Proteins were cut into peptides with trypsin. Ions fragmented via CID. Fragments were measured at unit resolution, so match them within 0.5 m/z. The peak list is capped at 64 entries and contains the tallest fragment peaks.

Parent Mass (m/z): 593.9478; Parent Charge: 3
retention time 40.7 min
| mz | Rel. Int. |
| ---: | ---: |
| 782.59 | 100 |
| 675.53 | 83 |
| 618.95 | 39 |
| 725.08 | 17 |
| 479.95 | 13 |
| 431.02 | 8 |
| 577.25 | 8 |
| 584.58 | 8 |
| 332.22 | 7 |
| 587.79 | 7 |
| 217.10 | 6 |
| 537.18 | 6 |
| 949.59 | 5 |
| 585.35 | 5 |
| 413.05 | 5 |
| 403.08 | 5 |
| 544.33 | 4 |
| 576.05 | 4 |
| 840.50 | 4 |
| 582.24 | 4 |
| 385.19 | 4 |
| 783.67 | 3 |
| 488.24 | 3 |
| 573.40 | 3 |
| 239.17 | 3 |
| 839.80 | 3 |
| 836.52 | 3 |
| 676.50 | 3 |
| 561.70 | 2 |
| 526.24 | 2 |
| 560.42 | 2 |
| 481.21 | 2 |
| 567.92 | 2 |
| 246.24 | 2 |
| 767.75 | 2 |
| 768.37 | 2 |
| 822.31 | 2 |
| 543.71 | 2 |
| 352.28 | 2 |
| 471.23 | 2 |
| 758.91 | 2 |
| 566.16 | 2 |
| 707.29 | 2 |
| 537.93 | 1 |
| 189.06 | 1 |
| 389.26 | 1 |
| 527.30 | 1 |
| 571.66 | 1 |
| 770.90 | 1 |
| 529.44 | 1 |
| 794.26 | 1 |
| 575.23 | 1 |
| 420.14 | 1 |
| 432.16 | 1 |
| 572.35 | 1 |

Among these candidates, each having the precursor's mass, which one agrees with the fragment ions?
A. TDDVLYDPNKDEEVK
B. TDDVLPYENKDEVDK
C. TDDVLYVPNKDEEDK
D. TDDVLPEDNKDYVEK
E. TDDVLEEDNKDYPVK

A
b and y ions matched to peaks: 15 for A, 11 for B, 12 for C, 10 for D and 12 for E.

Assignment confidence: confident, 99%
Fragment assignments:
b2	217.10
y2	246.24
b3	332.22
b4 or y7++	431.02
y8++	479.95
b5-H2O	526.24
y9++	537.18
b5	544.33
y10++	618.95
y11++	675.53
y12++	725.08
b13++	767.75
y13++	782.59